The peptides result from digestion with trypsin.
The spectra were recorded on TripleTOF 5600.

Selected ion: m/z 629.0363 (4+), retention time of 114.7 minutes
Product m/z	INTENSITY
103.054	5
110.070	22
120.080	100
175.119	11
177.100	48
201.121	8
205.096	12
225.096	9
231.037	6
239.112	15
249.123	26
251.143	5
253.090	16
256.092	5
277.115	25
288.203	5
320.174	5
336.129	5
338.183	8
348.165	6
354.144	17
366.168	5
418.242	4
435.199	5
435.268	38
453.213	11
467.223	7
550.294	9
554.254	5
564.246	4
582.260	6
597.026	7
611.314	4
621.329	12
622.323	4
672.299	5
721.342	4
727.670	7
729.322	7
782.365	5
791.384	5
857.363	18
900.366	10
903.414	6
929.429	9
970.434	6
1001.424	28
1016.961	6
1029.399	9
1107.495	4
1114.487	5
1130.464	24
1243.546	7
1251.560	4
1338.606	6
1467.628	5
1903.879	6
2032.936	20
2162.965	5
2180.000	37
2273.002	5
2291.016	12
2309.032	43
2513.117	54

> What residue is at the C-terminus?
R, arginine.

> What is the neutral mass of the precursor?
With 1.00728 as the proton mass, (m/z − 1.00728) × 4 = 2512.116 Da.

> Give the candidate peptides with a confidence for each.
{"GFFEVTHDISHLTC[Glutathione]ADFLR": 0.90}

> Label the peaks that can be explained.
- 175.119: y1
- 288.203: y2
- 435.268: y3
- 550.294: y4
- 621.329: y5
- 1029.399: y6
- 1130.464: y7
- 1243.546: y8
- 1467.628: y10
- 2032.936: y15
- 1016.961: y15²⁺
- 2309.032: y17
- 205.096: b2
- 418.242: y3-NH3
- 782.365: y11-NH3²⁺
- 2291.016: y17-H2O
- 177.100: a2
- 2513.117: precursor
- 201.121: int. VT
- 225.096: int. SH
- 239.112: int. TH
- 249.123: int. FE-CO
- 253.090: int. HD
- 277.115: int. FE
- 338.183: int. VTH
- 467.223: int. EVTH
- 110.070: imm. H
- 120.080: imm. F

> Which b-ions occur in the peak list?
b2.

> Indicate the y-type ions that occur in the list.
y1, y2, y3, y4, y5, y6, y7, y8, y10, y15 and y17.